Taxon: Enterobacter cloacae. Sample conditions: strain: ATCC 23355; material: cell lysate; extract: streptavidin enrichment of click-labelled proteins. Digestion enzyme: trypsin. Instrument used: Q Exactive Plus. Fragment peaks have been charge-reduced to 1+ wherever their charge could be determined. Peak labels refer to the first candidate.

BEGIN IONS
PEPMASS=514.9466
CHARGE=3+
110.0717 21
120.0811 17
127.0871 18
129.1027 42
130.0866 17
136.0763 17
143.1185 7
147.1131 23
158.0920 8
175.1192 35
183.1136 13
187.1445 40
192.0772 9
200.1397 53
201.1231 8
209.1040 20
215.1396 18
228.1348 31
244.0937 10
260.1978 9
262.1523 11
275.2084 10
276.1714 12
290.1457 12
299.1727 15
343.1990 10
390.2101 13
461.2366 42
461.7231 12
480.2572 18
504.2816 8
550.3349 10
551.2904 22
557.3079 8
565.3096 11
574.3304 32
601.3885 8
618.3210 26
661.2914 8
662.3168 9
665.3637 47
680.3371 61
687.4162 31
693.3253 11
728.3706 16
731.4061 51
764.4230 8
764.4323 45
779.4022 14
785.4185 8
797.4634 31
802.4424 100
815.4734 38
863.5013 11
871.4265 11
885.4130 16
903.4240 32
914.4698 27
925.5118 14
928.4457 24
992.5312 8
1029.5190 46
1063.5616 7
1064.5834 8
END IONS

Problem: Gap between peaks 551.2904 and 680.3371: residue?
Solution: Delta = 129.0467; match: glutamate (E) (residue mass 129.0426).

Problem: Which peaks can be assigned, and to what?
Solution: imm. H (110.07), imm. F (120.08), y1-18 (129.10), y1-17 (130.09), y1 (147.11), b2 (209.10), y2 (275.21), int. GTIA (343.20), b8^2 (390.21), b5 (480.26), y4 (550.33), b6 (551.29), y5 (665.36), b7 (680.34), y6 (764.43), b8 (779.40), y7 (863.50)

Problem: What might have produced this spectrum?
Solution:
- AHGTIAEVVDQFKK, probability 0.99

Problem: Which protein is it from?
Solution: 1-acyl-sn-glycerol-3-phosphate acyltransferase (plsC, A0A7H8UCW9), residues 124 to 137; it is shared, with other genes numbering 1.

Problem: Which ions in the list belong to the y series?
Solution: y1, y2, y4, y5, y6 and y7.

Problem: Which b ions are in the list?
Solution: b2, b5, b6, b7 and b8.

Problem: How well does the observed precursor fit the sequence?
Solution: With a calculated m/z of 514.9473, the error comes to -1.4 ppm.